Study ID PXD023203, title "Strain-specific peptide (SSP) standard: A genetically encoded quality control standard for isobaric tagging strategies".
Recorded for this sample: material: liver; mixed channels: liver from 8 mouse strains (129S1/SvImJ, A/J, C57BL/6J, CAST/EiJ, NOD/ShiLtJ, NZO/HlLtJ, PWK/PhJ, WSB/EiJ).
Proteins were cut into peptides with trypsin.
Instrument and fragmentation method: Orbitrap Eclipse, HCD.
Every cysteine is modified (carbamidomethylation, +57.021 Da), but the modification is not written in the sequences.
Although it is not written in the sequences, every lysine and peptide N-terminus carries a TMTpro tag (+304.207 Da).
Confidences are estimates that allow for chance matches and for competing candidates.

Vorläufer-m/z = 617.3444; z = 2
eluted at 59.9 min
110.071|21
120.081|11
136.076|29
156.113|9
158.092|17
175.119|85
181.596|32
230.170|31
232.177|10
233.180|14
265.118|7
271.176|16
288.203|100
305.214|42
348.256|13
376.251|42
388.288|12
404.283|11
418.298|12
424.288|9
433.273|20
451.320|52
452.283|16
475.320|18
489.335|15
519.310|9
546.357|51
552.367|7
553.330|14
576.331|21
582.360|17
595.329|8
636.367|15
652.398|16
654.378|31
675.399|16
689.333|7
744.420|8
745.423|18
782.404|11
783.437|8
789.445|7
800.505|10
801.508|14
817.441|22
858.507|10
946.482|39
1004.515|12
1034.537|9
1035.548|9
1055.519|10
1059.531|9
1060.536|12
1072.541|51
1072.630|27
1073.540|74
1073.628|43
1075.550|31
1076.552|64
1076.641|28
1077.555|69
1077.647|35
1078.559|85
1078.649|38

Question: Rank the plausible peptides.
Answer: FTTYEIR
How sure: 99%
Other contenders: none

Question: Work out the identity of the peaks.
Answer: 288.203 is y2, 175.119 is y1, 305.214 is whole tag, 946.482 is b5, 654.378 is b3, 136.076 is Y immonium, 817.441 is b4, 158.092 is y1-17, 452.283 is b1, 271.176 is y2-17, 636.367 is b3-18, 553.330 is b2, 782.404 is y6, 120.081 is F immonium, 424.288 is a1, 789.445 is a4

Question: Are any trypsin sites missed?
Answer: No missed sites.